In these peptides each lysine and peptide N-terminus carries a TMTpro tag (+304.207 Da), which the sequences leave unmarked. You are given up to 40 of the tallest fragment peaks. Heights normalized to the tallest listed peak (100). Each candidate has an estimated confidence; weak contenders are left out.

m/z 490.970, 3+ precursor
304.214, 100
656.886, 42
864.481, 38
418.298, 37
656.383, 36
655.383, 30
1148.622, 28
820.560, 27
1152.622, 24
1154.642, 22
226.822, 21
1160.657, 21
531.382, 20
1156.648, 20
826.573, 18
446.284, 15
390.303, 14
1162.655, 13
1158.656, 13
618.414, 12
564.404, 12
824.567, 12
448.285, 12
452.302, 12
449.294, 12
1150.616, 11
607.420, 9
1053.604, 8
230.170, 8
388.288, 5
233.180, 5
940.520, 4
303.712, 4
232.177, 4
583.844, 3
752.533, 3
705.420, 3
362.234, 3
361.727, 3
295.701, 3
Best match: ILSMDKR, probability 99%
Molecular formula: C52[13C]14H117N13[15N]4O17S
Theoretical neutral mass: 1469.8885 Da
Share of listed intensity explained: 36%
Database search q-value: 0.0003
Protein match: Uncharacterized protein TP-0789 domain-containing protein (Bd3159, Q6MIJ7)
Neutral mass: 1469.888 Da
Peak annotations: y2++ 304.214, b5 864.481, b1 418.298, b2 531.382, a1 390.303, b3 618.414, y2 607.420, y6 1053.604, y5 940.520, y3-NH3 705.420, y3++ 361.727, y2-NH3++ 295.701

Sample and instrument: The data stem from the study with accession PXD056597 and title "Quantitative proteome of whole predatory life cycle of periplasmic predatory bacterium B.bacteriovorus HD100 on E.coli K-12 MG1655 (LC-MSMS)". Sample source (organism): Bdellovibrio bacteriovorus HD100. Proteins were cut into peptides with trypsin. Spectrometer: Orbitrap Fusion Lumos.